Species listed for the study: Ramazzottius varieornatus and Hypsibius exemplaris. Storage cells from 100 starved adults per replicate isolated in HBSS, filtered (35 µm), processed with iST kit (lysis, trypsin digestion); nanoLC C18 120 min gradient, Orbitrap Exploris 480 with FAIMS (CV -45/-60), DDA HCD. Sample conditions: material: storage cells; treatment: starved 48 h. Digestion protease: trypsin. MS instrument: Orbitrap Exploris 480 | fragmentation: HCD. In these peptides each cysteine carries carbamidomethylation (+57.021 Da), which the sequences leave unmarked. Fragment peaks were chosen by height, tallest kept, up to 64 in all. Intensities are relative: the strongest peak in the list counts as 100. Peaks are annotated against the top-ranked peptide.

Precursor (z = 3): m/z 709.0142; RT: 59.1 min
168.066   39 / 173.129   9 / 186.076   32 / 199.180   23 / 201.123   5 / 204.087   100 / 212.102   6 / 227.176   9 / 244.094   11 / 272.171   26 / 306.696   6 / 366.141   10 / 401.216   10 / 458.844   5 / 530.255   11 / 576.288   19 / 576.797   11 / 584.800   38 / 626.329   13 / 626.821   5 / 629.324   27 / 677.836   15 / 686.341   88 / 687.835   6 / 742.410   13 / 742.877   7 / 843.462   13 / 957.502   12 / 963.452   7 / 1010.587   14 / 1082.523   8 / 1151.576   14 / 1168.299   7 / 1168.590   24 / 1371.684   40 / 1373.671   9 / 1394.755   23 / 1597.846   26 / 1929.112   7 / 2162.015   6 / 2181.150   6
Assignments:
HexNAc-2H2O: 168.066
HexNAc-H2O: 186.076
a2: 199.180
HexNAc: 204.087
internal PN: 212.102
b2: 227.176
y2: 272.171
HexHexNAc: 366.141
y3: 401.216
y4: 530.255
y10-NH3++: 576.288
y10++: 584.800
y5: 629.324
y6: 742.410
y7: 843.462
y8: 957.502
y10-NH3: 1151.576
y10: 1168.590
Y0: 1394.755
Y1: 1597.846
Leading candidate: LLPN(+730.26)NTIVEEPR - 90%
Monoisotopic mass: 2124.0209 Da
Error: -0.1 ppm
Bond coverage: 8 of 11
Source protein: Vitellogenin (RvY_01073-1, A0A1D1UL42)
Species: Ramazzottius varieornatus
Neutral mass: 2124.021 Da
Order taken from the database: P3-N4, P11-R12